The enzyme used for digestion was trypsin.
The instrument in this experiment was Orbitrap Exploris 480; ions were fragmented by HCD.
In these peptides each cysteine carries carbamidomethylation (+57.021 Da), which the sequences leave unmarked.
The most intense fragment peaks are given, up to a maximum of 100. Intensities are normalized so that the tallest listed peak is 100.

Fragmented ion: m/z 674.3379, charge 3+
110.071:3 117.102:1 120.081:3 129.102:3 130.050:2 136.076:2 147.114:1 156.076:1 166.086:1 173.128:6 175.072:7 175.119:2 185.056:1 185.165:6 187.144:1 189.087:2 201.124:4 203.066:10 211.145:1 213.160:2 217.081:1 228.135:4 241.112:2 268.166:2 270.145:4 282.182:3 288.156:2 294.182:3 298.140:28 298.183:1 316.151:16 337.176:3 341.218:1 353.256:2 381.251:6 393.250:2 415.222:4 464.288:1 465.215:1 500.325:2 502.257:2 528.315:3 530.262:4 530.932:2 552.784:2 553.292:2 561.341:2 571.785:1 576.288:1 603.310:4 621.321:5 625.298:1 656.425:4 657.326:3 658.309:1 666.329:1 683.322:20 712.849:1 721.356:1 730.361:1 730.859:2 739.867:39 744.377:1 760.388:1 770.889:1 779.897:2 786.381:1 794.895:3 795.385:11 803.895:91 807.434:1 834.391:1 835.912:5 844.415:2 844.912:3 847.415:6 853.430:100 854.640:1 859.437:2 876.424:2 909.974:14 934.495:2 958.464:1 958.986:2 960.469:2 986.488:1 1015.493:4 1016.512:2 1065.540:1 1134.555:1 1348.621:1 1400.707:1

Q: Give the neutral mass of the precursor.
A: 2019.992 Da = 3 × (m/z − 1.00728).

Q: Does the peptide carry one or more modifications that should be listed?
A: No reportable modification.

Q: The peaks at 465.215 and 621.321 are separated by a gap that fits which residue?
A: The residue matching the gap of 156.106 is arginine (R), residue mass 156.101.

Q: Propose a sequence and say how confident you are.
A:
#1 DSIVQLCTTRPERPMAF: near certain

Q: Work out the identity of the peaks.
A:
853.430	y14(2+)
803.895	y13(2+)
739.867	y12(2+)
298.140	b3-H2O
683.322	y11(2+)
316.151	b3
909.974	y15(2+)
795.385	y13-NH3(2+)
203.066	b2
175.072	a2
173.128	int SI-CO
847.415	y7
185.165	int IV-CO
621.321	y5
415.222	b4
603.310	y10(2+)
228.135	int VQ
201.124	int SI
120.081	immonium F
794.895	y13-H2O(2+)
844.912	y14-NH3(2+)
288.156	a3
213.160	int IV
730.859	y12-H2O(2+)
502.257	y8(2+)
844.415	y14-H2O(2+)
552.784	y9(2+)
185.056	b2-H2O
341.218	int IVQ
166.086	y1
986.488	y8-NH3
465.215	y4
1348.621	y11-NH3

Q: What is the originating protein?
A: cAMP-dependent protein kinase type I-alpha regulatory subunit (Prkar1a, Q9DBC7), residues 33 to 49.

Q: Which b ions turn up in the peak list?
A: b2, b3 and b4.